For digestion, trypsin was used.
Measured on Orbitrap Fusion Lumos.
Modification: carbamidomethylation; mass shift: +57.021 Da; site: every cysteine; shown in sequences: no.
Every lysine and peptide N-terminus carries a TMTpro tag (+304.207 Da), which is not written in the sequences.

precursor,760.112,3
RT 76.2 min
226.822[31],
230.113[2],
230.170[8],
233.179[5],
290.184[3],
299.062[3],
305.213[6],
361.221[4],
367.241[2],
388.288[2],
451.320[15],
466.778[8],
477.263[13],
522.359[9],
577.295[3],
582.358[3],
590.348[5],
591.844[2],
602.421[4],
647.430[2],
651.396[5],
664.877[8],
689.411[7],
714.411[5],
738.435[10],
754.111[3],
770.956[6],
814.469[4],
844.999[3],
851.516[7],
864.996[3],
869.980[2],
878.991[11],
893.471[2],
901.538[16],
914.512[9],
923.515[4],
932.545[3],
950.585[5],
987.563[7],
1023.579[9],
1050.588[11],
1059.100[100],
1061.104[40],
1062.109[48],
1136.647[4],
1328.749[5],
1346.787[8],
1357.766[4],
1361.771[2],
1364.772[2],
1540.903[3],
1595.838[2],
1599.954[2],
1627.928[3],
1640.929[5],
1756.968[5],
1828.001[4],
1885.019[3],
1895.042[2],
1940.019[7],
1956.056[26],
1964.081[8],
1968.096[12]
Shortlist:
* GDLVSRPIGEVLSEAK (99%)
Mods: only the fixed ones | Calculated monoisotopic mass: 2277.3189 Da | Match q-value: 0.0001 | Precursor neutral mass: 2277.314 Da | Stretches of unproven order: G1-D2, S5-R6, P7-I8, G9-E10
Fragment ions:
mz,ion
901.538,y14(2+)
451.320,y1
477.263,b2
878.991,b14(2+)
738.435,y4
522.359,y2
914.512,b15(2+)
466.778,b6(2+)
664.877,b10(2+)
1346.787,y10
851.516,y5
689.411,b4
770.956,b12(2+)
305.213,tag ion
1328.749,b10
651.396,y3
1756.968,b14
590.348,b3
950.585,y6
714.411,b11(2+)
814.469,b13(2+)
1136.647,y8
1828.001,b15
1540.903,b12
932.545,b6
754.111,precursor-H2O(3+)
844.999,y13(2+)
1627.928,b13
591.844,b9-NH3(2+)
869.980,b14-H2O(2+)